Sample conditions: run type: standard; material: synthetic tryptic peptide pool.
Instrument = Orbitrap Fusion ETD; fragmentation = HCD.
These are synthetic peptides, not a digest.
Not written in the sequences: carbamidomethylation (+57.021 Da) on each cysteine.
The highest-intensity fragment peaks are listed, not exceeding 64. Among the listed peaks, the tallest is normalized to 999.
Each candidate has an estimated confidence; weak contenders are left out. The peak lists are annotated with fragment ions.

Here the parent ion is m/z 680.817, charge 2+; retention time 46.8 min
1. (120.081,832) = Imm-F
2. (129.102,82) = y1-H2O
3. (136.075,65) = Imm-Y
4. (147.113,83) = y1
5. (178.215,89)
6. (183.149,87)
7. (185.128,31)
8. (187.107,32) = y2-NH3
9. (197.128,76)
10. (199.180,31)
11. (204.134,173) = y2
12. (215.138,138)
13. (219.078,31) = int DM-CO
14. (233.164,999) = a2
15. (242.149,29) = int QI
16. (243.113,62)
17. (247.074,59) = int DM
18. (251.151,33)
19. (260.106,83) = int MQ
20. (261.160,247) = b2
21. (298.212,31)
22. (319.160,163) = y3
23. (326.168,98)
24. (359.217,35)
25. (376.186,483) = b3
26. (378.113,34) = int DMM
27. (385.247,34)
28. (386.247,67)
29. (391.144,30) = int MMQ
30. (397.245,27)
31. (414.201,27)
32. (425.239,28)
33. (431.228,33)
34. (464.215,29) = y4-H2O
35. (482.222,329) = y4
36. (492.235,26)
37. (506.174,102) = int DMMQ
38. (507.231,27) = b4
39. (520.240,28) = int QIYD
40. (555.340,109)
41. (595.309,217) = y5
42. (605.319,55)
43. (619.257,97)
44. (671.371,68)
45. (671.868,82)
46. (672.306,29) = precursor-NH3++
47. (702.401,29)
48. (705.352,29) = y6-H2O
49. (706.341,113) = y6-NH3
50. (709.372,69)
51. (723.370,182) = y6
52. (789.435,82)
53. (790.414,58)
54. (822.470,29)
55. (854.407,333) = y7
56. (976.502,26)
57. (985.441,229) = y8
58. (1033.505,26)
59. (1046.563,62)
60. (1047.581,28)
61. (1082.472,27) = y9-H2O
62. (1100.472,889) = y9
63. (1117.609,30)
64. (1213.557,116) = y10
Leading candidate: FLDMMQIYDGK (99%)
Molecular formula: C61H93N13O18S2
Monoisotopic mass: 1359.6203 Da
Matched intensity: 77%
Measured neutral mass: 1359.619 Da